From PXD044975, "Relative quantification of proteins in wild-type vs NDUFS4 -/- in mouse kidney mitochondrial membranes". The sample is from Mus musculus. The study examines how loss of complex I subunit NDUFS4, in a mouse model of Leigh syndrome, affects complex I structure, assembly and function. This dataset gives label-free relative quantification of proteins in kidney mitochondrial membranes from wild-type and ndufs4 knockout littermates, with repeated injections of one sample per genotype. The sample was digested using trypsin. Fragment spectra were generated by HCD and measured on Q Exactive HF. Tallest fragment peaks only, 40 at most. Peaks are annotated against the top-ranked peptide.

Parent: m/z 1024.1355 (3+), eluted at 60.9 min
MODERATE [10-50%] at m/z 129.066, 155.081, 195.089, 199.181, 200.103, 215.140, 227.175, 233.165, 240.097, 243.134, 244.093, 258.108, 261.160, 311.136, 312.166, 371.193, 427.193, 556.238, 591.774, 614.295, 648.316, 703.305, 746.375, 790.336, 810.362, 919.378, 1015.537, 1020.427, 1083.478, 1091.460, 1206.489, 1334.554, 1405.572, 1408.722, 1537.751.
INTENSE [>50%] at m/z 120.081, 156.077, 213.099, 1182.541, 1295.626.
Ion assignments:
m/z 156.077: y1
m/z 213.099: y2
m/z 312.166: y3
m/z 427.193: y4
m/z 556.238: y5
m/z 703.305: y6
m/z 790.336: y7
m/z 919.378: y8
m/z 1020.427: y9
m/z 1091.460: y10
m/z 1206.489: y11
m/z 1334.554: y13
m/z 261.160: b2
m/z 614.295: b5
m/z 1083.478: b10
m/z 1182.541: b11
m/z 591.774: b11++
m/z 1295.626: b12
m/z 648.316: b12++
m/z 1408.722: b13
m/z 1537.751: b14
m/z 195.089: y2-H2O
m/z 233.165: a2
m/z 129.066: int(AG)
m/z 155.081: int(PG)
m/z 199.181: int(LL-CO)
m/z 200.103: int(QA)
m/z 215.140: int(LE-CO)
m/z 227.175: int(LL)
m/z 240.097: int(EQ-H2O)
m/z 243.134: int(LE)
m/z 244.093: int(GGE)
m/z 258.108: int(EQ)
m/z 371.193: int(LEQ)
m/z 120.081: imm(F)
Possible peptides:
- FLSEHPGGEEVLLEQAGADATESFEDVGH	almost certain
PTMs: none
Error: +0.2 ppm
Share of listed intensity explained: 93%
Bonds covered: 19 of 28
From protein: Cytochrome b5 type B (Cyb5b, Q9CQX2)
Taxon: Mus musculus
Peptide ends: one end was not made by the enzyme
Order not shown by the fragments: F1-L2, S3-H5, P6-E10, Q15-A16, G17-A18